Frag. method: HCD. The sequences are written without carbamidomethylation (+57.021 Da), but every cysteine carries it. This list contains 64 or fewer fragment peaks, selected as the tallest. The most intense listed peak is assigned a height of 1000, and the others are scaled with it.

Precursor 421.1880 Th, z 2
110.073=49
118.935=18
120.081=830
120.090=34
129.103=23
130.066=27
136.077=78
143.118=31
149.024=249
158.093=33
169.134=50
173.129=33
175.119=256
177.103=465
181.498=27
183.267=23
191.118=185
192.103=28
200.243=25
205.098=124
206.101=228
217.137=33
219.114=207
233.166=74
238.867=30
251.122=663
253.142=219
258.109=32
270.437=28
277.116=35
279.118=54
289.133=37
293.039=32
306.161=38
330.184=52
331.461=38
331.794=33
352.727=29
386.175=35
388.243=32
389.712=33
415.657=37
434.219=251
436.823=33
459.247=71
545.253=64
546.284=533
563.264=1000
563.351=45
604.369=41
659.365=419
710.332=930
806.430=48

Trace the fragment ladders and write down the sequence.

The precursor's neutral mass is 840.361 Da, given m/z 421.1880 and charge 2+.

y fragments, read from the C-terminus, starting with one water and one proton (19.018):
y1 175.119: +156.101 = R
y2 306.161: +131.042 = M
y3 434.219: +128.058 = Q
y4 563.264: +129.045 = E
y5 710.332: +147.068 = F
Spacing between the final y ion and MH+: 131.04 = M

The matched peptide is MFEQMR, calculated mass 840.362 Da.

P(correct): 0.99
Interpreted peaks:
y1: 175.119
y2: 306.161
y3: 434.219
y4: 563.264
y5: 710.332
b2: 279.118
y1-NH3: 158.093
y2-NH3: 289.133
y4-H2O: 545.253
a2: 251.122
internal EQ: 258.109
imm. F: 120.081